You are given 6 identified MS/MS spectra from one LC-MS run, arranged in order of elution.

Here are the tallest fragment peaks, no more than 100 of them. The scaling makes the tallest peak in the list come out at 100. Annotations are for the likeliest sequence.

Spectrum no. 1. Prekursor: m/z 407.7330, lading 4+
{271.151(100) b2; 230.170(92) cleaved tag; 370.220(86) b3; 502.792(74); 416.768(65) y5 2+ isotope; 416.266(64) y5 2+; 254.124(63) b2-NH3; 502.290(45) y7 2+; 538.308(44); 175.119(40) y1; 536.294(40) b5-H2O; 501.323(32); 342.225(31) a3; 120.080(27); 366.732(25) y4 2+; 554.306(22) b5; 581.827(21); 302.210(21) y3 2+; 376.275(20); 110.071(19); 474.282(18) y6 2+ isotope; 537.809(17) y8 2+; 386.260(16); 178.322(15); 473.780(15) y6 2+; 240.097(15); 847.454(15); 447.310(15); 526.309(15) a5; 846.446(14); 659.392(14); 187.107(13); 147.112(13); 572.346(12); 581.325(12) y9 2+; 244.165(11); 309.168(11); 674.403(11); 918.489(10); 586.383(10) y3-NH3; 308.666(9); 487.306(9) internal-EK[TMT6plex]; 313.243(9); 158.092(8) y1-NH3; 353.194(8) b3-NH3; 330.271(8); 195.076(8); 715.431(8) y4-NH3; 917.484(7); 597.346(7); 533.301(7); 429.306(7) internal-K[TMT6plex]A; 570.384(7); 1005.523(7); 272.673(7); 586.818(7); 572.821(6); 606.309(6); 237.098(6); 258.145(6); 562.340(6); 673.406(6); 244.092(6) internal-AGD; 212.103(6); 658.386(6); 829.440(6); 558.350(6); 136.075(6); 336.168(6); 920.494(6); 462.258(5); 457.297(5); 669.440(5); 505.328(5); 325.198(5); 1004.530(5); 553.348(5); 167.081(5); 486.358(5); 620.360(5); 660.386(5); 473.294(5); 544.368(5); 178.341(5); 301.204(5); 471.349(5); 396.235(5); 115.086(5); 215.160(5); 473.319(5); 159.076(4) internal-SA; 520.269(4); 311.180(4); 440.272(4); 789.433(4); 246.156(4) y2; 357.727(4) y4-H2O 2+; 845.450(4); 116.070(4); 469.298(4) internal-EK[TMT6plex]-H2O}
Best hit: NRVPSAGDVEK[TMT6plex]AR, firm, 99%
Chemical formula: C65[13C]4H119N22[15N]O22; Monoisotopic mass: 1626.9005 Da; Share of listed intensity explained: 54%; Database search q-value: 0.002; Organism: Homo sapiens; Precursor neutral mass: 1626.903 Da; Order not fixed by the main ion series: N1-R2

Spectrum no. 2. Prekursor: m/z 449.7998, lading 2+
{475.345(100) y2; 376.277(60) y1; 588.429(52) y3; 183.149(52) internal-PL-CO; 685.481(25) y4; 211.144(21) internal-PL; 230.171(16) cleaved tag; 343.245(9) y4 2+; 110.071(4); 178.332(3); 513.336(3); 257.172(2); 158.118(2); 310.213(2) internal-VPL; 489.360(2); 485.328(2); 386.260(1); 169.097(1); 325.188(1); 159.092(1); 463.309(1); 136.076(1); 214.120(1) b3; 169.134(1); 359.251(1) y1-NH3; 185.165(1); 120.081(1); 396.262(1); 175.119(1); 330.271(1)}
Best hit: GGVPLVK[TMT6plex], good, 95%
Chemical formula: C39[13C]4H76N9[15N]O10; Monoisotopic mass: 897.5850 Da; Share of listed intensity explained: 91%; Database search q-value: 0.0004; Precursor neutral mass: 897.585 Da; Order not fixed by the main ion series: G1-V3

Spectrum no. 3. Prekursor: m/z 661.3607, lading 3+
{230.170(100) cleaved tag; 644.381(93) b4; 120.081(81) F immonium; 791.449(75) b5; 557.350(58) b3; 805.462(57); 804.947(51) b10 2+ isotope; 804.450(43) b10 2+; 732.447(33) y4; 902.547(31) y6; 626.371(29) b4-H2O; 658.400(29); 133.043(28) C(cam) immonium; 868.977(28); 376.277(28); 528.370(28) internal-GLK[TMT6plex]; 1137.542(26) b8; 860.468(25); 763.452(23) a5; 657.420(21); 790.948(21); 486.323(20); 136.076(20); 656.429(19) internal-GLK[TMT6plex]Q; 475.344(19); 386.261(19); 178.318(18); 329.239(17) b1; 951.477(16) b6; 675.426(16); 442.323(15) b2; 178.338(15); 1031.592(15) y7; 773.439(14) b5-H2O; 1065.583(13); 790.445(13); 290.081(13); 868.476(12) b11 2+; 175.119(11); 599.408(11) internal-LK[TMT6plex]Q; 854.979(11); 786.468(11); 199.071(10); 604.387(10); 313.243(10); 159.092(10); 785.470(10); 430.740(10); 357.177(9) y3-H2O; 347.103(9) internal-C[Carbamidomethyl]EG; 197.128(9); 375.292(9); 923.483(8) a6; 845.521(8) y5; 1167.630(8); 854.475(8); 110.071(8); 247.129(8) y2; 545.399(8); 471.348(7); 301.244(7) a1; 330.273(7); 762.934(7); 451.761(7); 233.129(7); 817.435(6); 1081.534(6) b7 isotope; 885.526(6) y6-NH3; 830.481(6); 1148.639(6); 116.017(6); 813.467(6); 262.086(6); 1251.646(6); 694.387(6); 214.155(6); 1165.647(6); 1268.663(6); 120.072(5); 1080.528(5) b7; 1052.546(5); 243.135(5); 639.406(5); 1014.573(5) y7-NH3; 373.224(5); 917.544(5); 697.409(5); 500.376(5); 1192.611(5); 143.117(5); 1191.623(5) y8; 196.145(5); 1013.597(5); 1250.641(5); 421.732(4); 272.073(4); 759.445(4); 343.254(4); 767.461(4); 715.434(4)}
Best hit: [TMT6plex]-VLDSFC[Carbamidomethyl]EGLK[TMT6plex]QLD, firm, 99%
Chemical formula: C82[13C]8H146N18[15N]2O27S; Monoisotopic mass: 1981.0596 Da; Share of listed intensity explained: 56%; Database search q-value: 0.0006; Organism: Bos taurus; Precursor neutral mass: 1981.060 Da; Order not fixed by the main ion series: L12-D13

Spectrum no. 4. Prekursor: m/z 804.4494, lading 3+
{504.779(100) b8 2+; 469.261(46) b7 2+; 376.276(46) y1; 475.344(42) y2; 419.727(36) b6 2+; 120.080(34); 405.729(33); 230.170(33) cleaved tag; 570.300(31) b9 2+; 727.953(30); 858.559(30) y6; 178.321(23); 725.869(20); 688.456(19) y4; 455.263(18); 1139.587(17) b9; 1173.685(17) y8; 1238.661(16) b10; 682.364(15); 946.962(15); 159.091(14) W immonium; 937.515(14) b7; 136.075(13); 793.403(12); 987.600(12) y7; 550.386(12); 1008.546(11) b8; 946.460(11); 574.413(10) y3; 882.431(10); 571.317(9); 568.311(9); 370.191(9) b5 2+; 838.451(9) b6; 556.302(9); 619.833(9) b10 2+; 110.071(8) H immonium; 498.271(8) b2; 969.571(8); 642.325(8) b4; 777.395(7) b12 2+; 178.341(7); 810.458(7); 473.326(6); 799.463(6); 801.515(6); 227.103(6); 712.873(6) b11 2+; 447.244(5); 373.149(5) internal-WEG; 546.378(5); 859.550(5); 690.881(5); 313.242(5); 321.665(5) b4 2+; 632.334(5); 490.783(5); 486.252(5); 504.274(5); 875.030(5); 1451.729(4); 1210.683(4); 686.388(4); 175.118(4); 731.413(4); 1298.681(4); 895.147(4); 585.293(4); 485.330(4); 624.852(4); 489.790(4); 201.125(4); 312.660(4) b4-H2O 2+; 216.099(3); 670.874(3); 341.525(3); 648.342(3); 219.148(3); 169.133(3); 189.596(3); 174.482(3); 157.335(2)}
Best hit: [TMT6plex]-MHSGPVVAMVWEGLNVVK[TMT6plex], firm, 99%
Chemical formula: C104[13C]8H181N25[15N]2O27S2; Monoisotopic mass: 2410.3271 Da; Share of listed intensity explained: 56%; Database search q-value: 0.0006; Precursor neutral mass: 2410.326 Da; Order not fixed by the main ion series: M1-H2, S3-G4, G13-L14

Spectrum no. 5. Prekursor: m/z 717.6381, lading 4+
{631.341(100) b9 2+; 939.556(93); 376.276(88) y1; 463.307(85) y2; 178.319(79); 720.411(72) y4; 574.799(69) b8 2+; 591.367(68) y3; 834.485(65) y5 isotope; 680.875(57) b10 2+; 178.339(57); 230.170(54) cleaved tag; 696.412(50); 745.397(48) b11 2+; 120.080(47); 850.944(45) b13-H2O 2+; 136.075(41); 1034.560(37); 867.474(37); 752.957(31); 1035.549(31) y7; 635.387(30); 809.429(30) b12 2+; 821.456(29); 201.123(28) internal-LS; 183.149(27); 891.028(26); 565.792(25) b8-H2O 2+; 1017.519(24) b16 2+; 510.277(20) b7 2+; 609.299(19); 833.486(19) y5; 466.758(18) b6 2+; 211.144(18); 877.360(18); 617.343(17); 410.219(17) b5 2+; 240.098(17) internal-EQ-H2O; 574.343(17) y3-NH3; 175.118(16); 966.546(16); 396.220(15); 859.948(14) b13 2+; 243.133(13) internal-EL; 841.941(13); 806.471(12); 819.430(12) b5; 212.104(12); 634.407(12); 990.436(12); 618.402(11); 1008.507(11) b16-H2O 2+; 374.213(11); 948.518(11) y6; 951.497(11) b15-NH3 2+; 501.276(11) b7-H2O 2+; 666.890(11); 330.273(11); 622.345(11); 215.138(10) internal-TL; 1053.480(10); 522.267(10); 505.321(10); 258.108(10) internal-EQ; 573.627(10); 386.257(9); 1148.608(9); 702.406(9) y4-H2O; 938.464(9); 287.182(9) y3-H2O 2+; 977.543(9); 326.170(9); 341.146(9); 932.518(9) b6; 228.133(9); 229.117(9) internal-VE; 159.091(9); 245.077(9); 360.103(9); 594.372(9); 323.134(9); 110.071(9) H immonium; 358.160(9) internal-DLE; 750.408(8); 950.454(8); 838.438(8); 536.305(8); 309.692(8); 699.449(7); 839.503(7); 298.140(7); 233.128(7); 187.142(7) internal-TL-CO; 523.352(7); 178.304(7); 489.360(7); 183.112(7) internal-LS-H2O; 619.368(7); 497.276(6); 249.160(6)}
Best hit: [TMT6plex]-HLSDHLSELVEQTLSDLEQSK[TMT6plex] at M+1, firm, 99%
Chemical formula: C118[13C]8H206N30[15N]2O43; Monoisotopic mass: 2865.5126 Da; Share of listed intensity explained: 52%; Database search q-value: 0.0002; Organism: Homo sapiens; Precursor neutral mass: 2866.523 Da (M+1 peak); Order not fixed by the main ion series: H1-H5

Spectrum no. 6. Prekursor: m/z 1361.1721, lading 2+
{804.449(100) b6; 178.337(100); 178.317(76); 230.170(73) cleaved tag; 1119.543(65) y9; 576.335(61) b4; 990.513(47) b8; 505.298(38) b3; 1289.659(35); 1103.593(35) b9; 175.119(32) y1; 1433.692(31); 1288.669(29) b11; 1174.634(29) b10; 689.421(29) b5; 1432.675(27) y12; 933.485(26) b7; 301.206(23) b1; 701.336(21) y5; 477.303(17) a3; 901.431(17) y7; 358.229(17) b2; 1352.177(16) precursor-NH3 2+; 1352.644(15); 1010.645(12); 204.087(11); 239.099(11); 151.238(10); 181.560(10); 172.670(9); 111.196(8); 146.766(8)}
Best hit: [TMT6plex]-AGFALDEGIANPTDAFTVFYSER at M+1, firm, 98%
Chemical formula: C121[13C]4H183N28[15N]O39; Monoisotopic mass: 2719.3333 Da; Share of listed intensity explained: 68%; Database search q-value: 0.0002; Organism: Homo sapiens; Precursor neutral mass: 2720.330 Da (M+1 peak); Order not fixed by the main ion series: P12-D14, A15-F16, T17-V18, F19-E22

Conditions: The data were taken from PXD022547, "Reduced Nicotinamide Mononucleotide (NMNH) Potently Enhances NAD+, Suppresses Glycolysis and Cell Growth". Source organism: Homo sapiens. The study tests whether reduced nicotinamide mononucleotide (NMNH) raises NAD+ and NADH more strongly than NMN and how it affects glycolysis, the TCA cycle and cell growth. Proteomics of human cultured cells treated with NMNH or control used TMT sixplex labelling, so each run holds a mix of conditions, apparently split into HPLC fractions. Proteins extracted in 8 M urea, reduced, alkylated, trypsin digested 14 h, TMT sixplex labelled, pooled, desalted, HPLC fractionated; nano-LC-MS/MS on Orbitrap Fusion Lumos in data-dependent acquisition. Experimental condition: material: cultured cells. Proteolytic enzyme: trypsin. The instrument was Orbitrap Fusion Lumos, and the fragmentation method was HCD.